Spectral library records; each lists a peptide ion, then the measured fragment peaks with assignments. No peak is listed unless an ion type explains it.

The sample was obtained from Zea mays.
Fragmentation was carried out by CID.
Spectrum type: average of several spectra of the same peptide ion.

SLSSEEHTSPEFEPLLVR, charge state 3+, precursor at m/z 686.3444
```text
[461.204,0.093] (int SPEF)
[487.247,0.093] (int FEPL)
[500.348,0.070] (y4+)
[550.304,0.220] (y9++)
[592.756,0.169] (b11++)
[597.400,1.000] (y5+)
[726.439,0.221] (y6+)
[833.409,0.080] (y14-NH3++)
[873.505,0.210] (y7+)
[885.435,0.298] (y15++)
[919.954,0.228] (y16-H2O++)
[928.948,0.762] (y16++)
[929.446,0.975] (y16++ M+1)
[929.933,0.133] (y16++ M+2)
[958.401,0.277] (b9+)
[1002.558,0.158] (y8+)
[1003.549,0.108] (y8+ M+1)
[1099.618,0.176] (y9+)
[1184.487,0.086] (b11+)
[1186.649,0.091] (y10+)
[1287.664,0.110] (y11+)
```
Confidence: 99%